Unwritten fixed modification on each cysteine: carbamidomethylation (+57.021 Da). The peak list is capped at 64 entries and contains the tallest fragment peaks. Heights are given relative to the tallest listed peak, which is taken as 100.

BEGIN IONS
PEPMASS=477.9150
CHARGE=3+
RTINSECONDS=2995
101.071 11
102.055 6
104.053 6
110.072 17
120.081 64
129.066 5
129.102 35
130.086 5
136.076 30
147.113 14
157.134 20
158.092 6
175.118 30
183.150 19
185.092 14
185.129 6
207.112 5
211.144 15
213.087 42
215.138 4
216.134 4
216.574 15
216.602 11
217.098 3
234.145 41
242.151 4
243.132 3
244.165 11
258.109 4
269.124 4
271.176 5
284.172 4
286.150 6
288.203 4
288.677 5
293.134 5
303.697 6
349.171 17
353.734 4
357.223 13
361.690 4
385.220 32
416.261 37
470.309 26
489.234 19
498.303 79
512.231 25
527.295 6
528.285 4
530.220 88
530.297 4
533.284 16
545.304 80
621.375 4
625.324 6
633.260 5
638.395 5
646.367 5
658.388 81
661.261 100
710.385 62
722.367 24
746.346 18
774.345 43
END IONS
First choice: EREDMIIEQIR
Conf.: 0.99
Modified residues: none
Error: +3.1 ppm
Intensity explained: 41%
Protein: Glycine--tRNA ligase beta subunit (glyS, Q8CWY5)
Location: 217-227
Species: Streptococcus mutans
Precursor neutral mass: 1430.723 Da
Residues the ladder does not order: E1-R2, E3-D4
Explained peaks: immonium Q 101.071, a1 102.055, immonium M 104.053, y1-NH3 158.092, y1 175.118, b2-NH3 269.124, y2-NH3 271.176, b2 286.150, y2 288.203, y3 416.261, y4-H2O 527.295, b4 530.220, y4 545.304, y5 658.388, b5 661.261, a6 746.346, b6 774.345

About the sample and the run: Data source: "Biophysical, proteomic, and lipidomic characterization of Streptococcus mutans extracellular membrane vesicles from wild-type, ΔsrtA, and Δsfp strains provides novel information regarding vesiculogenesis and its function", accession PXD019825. The sample under study is from Streptococcus mutans serotype C. Conditions of this sample: material: cytoplasmic membrane; medium: Terleckyj defined medium; genotype: srtA deletion. Protein cleavage by trypsin. The data come from Q Exactive HF.